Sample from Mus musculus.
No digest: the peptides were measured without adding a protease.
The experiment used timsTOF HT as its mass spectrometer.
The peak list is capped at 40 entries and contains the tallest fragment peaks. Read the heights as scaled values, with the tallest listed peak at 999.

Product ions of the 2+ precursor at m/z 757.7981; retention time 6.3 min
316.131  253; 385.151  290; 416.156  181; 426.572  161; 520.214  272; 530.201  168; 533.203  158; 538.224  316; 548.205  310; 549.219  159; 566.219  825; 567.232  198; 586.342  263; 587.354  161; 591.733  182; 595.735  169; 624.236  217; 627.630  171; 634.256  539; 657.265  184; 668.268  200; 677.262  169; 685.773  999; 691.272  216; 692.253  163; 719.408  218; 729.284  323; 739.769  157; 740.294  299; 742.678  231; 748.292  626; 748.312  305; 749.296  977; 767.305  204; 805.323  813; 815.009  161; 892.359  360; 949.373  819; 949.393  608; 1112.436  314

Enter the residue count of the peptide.
Residues: 19.

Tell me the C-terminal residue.
Y, that is, tyrosine.

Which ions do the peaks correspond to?
y5 = 520.214; y7 = 634.256; y8 = 691.272; y9 = 748.292; y10 = 805.323; y11 = 892.359; y12 = 949.373; y13 = 1112.436; y16(2+) = 657.265; y17(2+) = 685.773; y18(2+) = 729.284; b5 = 316.131; b7 = 566.219; b10 = 767.305; b6-H2O = 385.151; b7-H2O = 548.205; b9-H2O = 692.253; a7 = 538.224; precursor-NH3(2+) = 749.296

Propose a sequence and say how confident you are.
GSGGGSYGSGGGGGGHGSY
P(correct): 99%